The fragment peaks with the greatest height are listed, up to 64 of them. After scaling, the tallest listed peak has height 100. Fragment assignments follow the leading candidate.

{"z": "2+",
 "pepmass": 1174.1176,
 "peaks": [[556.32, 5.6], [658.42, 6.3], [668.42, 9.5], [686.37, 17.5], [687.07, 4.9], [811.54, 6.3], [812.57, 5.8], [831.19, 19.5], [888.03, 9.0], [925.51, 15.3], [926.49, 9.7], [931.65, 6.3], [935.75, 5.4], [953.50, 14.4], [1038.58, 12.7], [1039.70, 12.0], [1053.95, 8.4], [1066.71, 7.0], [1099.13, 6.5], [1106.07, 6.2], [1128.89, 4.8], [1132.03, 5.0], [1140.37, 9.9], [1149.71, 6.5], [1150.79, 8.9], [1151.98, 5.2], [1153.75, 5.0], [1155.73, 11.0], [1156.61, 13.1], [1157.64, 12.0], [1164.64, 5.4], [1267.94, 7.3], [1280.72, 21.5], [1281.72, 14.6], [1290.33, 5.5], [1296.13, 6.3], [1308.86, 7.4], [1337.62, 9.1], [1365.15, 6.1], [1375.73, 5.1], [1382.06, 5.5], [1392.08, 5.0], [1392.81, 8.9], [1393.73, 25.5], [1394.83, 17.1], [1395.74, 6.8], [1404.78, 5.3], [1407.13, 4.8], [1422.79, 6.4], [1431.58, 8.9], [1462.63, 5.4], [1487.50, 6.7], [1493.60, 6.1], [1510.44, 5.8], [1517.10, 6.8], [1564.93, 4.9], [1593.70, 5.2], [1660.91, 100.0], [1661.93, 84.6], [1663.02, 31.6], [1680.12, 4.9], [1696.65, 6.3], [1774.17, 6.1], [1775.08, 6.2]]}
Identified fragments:
668.42: y6
925.51: y9 +GAE
1038.58: y10 +L
1280.72: y12 +NQ
1393.73: y13 +L
1660.91: y16 +PGI
831.19: y16++
953.50: y18++ +ML
1422.79: b13
1149.71: y11-NH3
1375.73: y13-H2O
556.32: b5-H2O
1164.64: b11-NH3
1404.78: b13-H2O
1153.75: a11
1281.72: y12 isotope
1394.83: y13 isotope
1661.93: y16 isotope
Sequence: EIAEMLPGILNQLGAESFSSLK
Reliability: 0.65
Alternative assignments: QIAEMLPGILNQLGAESFSSLK as its M+1 isotope - 0.25
More than one sequence is compatible with the scan.
Precursor neutral mass: 2346.221 Da

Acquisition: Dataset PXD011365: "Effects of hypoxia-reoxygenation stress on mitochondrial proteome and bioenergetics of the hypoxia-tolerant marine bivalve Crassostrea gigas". Origin (species): Magallana gigas. Experimental condition: material: gill mitochondria; extract: phosphoprotein-enriched mitochondrial proteins. Digestion was done with trypsin. Fragment m/z values are accurate only to about 0.5.